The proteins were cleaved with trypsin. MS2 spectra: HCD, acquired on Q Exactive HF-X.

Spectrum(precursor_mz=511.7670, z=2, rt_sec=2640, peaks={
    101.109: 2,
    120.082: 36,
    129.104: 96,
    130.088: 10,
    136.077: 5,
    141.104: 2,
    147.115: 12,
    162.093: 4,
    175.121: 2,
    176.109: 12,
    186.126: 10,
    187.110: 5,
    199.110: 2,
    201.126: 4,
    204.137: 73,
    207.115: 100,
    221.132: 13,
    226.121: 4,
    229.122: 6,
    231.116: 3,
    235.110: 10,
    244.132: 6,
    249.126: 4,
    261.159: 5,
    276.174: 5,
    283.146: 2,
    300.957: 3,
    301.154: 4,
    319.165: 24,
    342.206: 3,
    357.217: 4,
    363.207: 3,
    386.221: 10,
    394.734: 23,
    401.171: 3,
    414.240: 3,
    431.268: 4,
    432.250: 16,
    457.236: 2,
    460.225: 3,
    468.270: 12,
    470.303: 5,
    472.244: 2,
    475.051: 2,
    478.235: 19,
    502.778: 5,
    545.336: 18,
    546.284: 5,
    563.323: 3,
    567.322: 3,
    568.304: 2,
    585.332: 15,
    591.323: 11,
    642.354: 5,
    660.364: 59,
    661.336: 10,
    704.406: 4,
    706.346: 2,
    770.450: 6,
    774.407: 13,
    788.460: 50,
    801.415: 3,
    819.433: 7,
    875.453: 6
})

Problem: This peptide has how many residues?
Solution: Length: 9 residues.

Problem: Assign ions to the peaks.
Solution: 147.115: y1, 261.159: y2, 431.268: y4, 774.407: y7, 875.453: y8, 249.126: b2, 129.104: y1-H2O, 130.088: y1-NH3, 244.132: y2-NH3, 357.217: y3-NH3, 414.240: y4-NH3, 231.116: b2-H2O, 221.132: a2, 101.109: K immonium, 120.082: F immonium

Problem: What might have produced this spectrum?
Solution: FTLDDGLNK (0.99)
Looks chimeric with: SFKDILDGK (2+, m/z 511.79): 204.137: y2, 235.110: b2, 319.165: y3, 363.207: b3, 432.250: y4, 478.235: b4, 545.336: y5, 591.323: b5, 660.364: y6, 704.406: b6, 788.460: y7, 819.433: b7